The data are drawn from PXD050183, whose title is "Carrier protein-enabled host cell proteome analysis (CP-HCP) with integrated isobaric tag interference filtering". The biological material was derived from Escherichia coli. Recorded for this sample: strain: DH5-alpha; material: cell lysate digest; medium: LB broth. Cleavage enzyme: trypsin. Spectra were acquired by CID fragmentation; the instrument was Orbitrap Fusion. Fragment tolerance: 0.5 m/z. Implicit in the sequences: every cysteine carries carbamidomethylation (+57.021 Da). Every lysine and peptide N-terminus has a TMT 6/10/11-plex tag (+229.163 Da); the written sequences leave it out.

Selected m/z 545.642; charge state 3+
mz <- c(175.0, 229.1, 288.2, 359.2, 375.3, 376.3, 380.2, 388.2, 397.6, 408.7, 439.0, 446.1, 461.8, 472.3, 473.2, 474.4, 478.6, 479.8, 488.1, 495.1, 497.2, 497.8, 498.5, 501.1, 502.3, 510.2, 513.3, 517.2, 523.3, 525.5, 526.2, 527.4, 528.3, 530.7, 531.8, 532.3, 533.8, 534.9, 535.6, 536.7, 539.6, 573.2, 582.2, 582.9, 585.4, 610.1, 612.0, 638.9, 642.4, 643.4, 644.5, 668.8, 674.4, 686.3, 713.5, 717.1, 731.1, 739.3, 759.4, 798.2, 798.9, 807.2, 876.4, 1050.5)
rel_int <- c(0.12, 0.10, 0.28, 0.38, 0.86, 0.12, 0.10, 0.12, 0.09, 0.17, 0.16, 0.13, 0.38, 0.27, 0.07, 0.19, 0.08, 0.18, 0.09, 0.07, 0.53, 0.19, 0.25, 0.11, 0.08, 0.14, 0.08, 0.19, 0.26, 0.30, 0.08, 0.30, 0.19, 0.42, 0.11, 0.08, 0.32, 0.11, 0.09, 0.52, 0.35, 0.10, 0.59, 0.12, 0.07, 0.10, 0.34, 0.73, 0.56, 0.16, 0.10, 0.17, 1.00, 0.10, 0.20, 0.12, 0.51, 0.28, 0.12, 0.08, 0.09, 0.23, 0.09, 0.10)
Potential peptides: {"SGAQGEYAGLLAIR": 0.99}
Monoisotopic mass: 1633.8991 Da | Explained intensity: 47% | Bonds covered: 8 of 13 | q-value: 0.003 | Precursor neutral mass: 1633.904 Da | Order not fixed by the main ion series: S1-E6
Annotation: 175.0: y1 | 288.2: y2 | 359.2: y3 | 472.3: y4 | 585.4: y5 | 642.4: y6 | 713.5: y7 | 876.4: y8 | 439.0: y8^2+ | 759.4: b6 | 461.8: b7^2+ | 497.2: b8^2+ | 1050.5: b9 | 526.2: b9^2+ | 582.2: b10^2+ | 638.9: b11^2+ | 674.4: b12^2+ | 731.1: b13^2+ | 573.2: b4 or b10-H2O^2+ | 539.6: parent-H2O^3+ | 473.2: y4 M+1 | 643.4: y6 M+1